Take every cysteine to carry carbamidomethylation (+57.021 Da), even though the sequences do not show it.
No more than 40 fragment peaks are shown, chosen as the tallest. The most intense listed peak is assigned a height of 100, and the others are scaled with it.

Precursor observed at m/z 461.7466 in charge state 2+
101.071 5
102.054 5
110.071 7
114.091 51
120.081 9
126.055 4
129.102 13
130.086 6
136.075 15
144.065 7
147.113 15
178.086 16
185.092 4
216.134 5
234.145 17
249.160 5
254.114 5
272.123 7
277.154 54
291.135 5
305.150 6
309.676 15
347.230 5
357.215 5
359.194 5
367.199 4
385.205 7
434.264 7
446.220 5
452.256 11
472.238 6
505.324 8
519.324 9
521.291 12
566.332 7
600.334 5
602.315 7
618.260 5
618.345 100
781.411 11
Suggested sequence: [Acetyl]-VYPSSLSK (prob. 0.99)
Precursor mass error: -2.3 ppm; Explained intensity: 74%; Backbone bonds with an ion: 7 of 7; Protein: Cullin-associated NEDD8-dissociated protein 1 (CAND1, Q86VP6); Order not fixed by the main ion series: none
Identified fragments: {"147.113": "y(1)", "234.145": "y(2)", "347.230": "y(3)", "434.264": "y(4)", "521.291": "y(5)", "618.345": "y(6)", "309.676": "y(6)++", "781.411": "y(7)", "305.150": "b(2)", "129.102": "y(1)-H2O", "130.086": "y(1)-NH3", "216.134": "y(2)-H2O", "600.334": "y(6)-H2O", "114.091": "a(1)", "277.154": "a(2)", "185.092": "internal PS", "254.114": "internal PSS-H2O", "272.123": "internal PSS", "385.205": "internal PSSL", "472.238": "internal PSSLS", "136.075": "Y immonium"}

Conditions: The origin of the sample is Homo sapiens. enzyme=trypsin. Fragmentation = HCD.